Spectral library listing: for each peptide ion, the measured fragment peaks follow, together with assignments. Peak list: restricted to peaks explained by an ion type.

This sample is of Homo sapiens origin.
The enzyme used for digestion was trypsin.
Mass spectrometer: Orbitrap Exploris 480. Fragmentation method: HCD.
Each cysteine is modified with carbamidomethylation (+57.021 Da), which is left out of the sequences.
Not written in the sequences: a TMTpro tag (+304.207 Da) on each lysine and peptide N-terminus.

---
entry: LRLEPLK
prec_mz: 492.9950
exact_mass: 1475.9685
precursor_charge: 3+
Mz: [287.703,305.214,331.232,408.766,418.298,451.319,457.292,557.371,564.402,661.455,670.456,788.530,799.498,816.524,903.578,998.668,1026.662]
I: [33,65,21,82,24,100,16,64,38,65,47,15,61,36,14,21,20]
label: ["b2^2+","tag ion","y3^2+","b4^2+","b1","y1","b5^2+","b2-17","y2","y3","b3-17","a4","b4-17","b4","y5","a6","b6"]
Certainty: very strong